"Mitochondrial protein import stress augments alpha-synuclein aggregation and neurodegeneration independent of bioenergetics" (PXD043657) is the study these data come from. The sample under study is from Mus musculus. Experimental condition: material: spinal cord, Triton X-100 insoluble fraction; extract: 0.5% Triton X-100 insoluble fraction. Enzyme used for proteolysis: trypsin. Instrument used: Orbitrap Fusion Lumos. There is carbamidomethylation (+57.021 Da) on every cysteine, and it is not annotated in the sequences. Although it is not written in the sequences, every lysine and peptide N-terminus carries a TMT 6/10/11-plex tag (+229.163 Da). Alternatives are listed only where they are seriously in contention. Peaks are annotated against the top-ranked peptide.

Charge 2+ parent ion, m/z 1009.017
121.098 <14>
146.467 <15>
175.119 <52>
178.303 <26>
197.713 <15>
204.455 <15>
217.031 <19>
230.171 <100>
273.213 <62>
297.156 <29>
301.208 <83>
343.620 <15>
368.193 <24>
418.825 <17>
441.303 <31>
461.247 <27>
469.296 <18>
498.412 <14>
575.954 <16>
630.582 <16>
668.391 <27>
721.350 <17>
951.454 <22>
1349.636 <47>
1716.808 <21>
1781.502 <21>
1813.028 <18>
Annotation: 175.12: y1, 461.25: y4, 951.45: y8, 1349.64: y12, 1716.81: y16, 301.21: b1, 469.30: b3, 668.39: b5, 273.21: a1, 441.30: a3, 297.16: int(PAQ), 368.19: int(PAQA), 230.17: intact tag
Call: APAQAPEATPTYETGQR
Est. probability: 90%
PTMs: only the fixed ones
Chemical formula: C84[13C]4H138N23[15N]O30
Bonds covered: 6 of 16
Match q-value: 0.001
Observed mass: 2016.019 Da